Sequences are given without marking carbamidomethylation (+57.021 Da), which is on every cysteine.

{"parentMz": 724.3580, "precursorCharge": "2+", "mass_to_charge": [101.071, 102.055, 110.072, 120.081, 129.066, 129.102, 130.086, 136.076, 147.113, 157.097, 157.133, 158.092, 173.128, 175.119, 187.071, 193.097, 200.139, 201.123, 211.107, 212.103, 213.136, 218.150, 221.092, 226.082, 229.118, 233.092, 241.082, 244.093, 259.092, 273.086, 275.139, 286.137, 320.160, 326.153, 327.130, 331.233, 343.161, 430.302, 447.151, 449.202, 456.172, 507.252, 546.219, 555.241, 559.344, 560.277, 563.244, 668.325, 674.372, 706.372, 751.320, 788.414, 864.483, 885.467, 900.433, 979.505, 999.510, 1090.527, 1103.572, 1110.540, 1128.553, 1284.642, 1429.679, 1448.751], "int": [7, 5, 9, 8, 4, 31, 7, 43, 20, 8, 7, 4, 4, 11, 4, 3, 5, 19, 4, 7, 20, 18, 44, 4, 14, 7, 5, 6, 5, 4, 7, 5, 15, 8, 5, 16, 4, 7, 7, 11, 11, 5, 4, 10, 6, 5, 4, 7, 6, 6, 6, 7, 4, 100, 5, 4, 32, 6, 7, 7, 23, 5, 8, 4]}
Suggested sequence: YGVENPNDEVLAK
Confidence in the match: firm, 99%
Alternative assignments: n/a
Mods: none | Calculated mass: 1446.6991 Da | Precursor mass error: +1.6 ppm | Bonds covered: 12 of 12 | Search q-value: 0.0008 | Residues whose order the peaks leave open: none
What each peak is:
102.06  E immonium
129.10  y1-18
130.09  y1-17
136.08  Y immonium
147.11  y1
157.10  internal GV
193.10  a2
200.14  y2-18
201.12  y2-17
211.11  internal VE-18
212.10  internal NP
218.15  y2
221.09  b2
226.08  internal EN-18
229.12  internal VE
244.09  internal EN
286.14  internal GVE
320.16  b3
327.13  internal PND
331.23  y3
343.16  internal VEN
430.30  y4
449.20  b4
456.17  internal PNDE
546.22  b5-17
555.24  internal PNDEV
559.34  y5
563.24  b5
668.33  internal PNDEVL
674.37  y6
788.41  y7
885.47  y8
999.51  y9
1110.54  y10-18
1128.55  y10
1284.64  y12

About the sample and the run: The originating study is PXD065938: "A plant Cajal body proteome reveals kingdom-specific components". The sample comes from Nicotiana benthamiana. Conditions of this sample: material: leaf; extract: streptavidin-enriched biotinylated proteins; treatment: biotin labelling; method: Q Exactive HF, top7; pooled peak list. Peptides were produced with trypsin as the protease. Fragment m/z values are singly charged equivalents where a charge could be assigned, and as recorded otherwise.